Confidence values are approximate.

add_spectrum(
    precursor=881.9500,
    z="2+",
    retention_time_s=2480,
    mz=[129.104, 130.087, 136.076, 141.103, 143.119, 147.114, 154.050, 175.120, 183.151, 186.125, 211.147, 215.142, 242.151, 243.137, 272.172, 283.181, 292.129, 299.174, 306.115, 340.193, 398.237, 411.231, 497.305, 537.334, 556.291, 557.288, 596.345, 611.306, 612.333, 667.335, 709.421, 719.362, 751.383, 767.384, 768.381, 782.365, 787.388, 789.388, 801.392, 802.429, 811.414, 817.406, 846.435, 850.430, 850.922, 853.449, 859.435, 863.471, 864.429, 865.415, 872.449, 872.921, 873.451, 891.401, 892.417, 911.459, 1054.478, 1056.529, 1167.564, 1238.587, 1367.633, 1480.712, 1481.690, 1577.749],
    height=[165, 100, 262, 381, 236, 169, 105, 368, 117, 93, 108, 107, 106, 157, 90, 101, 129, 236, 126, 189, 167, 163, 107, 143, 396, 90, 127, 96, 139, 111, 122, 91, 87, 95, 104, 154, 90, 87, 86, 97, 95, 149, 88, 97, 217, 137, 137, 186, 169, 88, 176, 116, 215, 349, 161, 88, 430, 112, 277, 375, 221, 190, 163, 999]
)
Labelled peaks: 175.120 y(1); 556.291 y(4); 891.401 y(7); 1054.478 y(8); 1167.564 y(9); 1238.587 y(10); 1367.633 y(11); 1480.712 y(12); 1577.749 y(13); 789.388 y(13) 2+; 186.125 b(1); 283.181 b(2); 596.345 b(5); 709.421 b(6); 873.451 prec-NH3 2+; 136.076 Imm-Y
Match: [Carbamidomethyl]-KPLEALYGYDYFAR 60%; or K[Carbamidomethyl]PLEALYGYDYFAR 30%

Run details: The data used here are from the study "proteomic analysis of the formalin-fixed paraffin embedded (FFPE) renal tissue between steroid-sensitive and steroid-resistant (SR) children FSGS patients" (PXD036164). Derived from Homo sapiens. Recorded for this sample: material: kidney biopsy, formalin-fixed paraffin-embedded; clinical group: focal segmental glomerulosclerosis (children). For digestion, trypsin was used. Fragment spectra were generated by HCD and measured on Q Exactive HF.